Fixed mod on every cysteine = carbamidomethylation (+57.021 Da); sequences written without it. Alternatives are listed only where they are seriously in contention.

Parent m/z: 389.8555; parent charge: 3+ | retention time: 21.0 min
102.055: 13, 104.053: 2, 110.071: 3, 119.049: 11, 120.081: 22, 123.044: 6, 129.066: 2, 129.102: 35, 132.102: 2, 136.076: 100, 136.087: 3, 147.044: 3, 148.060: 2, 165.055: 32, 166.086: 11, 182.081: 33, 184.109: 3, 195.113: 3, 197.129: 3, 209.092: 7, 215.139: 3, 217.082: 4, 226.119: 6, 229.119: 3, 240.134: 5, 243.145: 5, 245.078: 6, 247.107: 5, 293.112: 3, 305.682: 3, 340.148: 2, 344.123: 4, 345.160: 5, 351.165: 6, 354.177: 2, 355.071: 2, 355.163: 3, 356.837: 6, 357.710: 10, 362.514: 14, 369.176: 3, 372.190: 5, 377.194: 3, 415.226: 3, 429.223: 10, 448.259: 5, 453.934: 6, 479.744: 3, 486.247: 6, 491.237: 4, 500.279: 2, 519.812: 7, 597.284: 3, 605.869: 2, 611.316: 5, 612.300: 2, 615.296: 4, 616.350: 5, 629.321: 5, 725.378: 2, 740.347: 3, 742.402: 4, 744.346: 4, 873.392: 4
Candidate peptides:
1. NKEKEIDEY 90%
PTMs: none
Molecular formula: C50H78N12O20
Monoisotopic mass: 1166.5455 Da
Error: -0.7 ppm
Residues whose order the peaks leave open: N1-K2
Interpreted peaks:
m/z 136.076: Imm-Y
m/z 182.081: y1
m/z 102.055: Imm-E
m/z 429.223: b7^2+
m/z 226.119: b2-NH3
m/z 372.190: b3
m/z 629.321: b5
m/z 243.145: b2
m/z 611.316: b5-H2O
m/z 742.402: b6
m/z 293.112: y2-H2O
m/z 355.163: b3-NH3
m/z 725.378: b6-NH3
m/z 612.300: b5-NH3
m/z 500.279: b4
m/z 354.177: b3-H2O

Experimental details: The biological material was derived from Homo sapiens. Sample conditions: material: prefrontal cortex, sarkosyl-insoluble filament extract; clinical group: FTLD-TDP type C; extract: sarkosyl-insoluble, chymotrypsin digest; fraction: 5. Digest: chymotrypsin. The spectra come from Q Exactive Plus, and fragmentation was by HCD.